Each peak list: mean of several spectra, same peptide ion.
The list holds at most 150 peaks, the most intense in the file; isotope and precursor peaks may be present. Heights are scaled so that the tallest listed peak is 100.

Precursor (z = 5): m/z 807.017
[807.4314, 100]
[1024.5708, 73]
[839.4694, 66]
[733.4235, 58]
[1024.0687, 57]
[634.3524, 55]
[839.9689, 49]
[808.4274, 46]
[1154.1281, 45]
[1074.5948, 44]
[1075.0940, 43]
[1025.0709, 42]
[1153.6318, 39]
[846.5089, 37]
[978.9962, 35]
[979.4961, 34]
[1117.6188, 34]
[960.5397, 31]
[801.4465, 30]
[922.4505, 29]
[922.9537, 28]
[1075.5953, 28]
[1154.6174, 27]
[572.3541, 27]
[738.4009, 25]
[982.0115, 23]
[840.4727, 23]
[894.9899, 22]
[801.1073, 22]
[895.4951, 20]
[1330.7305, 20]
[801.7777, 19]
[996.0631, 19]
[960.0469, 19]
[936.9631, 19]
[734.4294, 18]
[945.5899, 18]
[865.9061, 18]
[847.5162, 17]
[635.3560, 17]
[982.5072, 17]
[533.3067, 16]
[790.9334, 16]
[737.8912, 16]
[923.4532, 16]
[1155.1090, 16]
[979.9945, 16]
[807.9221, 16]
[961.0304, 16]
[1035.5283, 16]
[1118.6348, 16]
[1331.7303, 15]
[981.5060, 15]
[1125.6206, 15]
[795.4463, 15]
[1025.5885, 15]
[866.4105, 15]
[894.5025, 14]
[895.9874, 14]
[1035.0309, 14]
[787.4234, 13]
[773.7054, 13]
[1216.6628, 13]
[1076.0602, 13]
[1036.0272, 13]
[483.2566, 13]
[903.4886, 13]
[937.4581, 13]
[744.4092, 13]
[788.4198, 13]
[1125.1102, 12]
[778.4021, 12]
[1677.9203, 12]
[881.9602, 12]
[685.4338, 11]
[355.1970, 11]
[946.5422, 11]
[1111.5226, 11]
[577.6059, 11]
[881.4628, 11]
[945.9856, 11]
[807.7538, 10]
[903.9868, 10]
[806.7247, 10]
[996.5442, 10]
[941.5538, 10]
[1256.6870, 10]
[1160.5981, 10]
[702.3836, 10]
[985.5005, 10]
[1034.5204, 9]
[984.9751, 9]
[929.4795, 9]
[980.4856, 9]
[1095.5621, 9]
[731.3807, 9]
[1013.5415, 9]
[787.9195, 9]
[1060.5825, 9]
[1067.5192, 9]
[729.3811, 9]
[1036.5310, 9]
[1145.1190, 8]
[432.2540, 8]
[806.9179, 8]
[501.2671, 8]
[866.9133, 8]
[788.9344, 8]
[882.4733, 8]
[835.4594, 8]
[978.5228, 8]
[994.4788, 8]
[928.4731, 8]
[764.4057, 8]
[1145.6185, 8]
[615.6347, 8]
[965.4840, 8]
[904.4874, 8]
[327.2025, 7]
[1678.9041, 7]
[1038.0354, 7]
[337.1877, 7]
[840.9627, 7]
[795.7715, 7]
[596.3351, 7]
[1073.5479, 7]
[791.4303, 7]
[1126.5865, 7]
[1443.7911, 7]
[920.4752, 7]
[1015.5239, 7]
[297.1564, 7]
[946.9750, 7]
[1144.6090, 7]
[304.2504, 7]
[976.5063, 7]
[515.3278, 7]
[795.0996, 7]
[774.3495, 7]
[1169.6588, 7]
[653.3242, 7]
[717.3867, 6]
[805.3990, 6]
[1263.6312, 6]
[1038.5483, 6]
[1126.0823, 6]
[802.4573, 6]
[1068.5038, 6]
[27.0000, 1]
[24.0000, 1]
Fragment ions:
- 515.3278: y5
- 572.3541: y6
- 685.4338: y7
- 945.5899: y9
- 1169.6588: y11
- 1256.6870: y12
- 702.3836: y13^2
- 737.8912: y14^2
- 881.4628: y17^2
- 945.9856: y18^2
- 981.5060: y19^2
- 1038.0354: y20^2
- 501.2671: b13^3
- 865.9061: b15^2
- 577.6059: b15^3
- 922.4505: b16^2
- 978.9962: b17^2
- 729.3811: y14-NH3^2
- 936.9631: y18-H2O^2
- 738.4009: y14^2 M+1
- 866.4105: b15^2 M+1
- 866.9133: b15^2 M+2
- 881.9602: y17^2 M+1
- 882.4733: y17^2 M+2
- 922.9537: b16^2 M+1
- 923.4532: b16^2 M+2
- 937.4581: y18-H2O^2 M+1
- 979.4961: b17^2 M+1
- 979.9945: b17^2 M+2
- 980.4856: b17^2 M+3
- 982.0115: y19^2 M+1
- 982.5072: y19^2 M+2
- 1038.5483: y20^2 M+1
Ranked matches:
- LAFENPLSHHFAHNDLLLAEDATAFSHSFLLGGAVLR (very likely)
Mods: none | Formula: C185H276N50O52 | Calculated monoisotopic mass: 4030.0490 Da | Matched intensity: 21% | Bonds covered: 15 of 36 | From protein: Iron-sulfur cluster assembly protein SufD (sufD, P77689) | Order not fixed by the main ion series: L1-H13, N14-D15, D21-T23, H27-S28, F29-L30, G33-R37

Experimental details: The origin of the sample is Escherichia coli. Frag. method: HCD.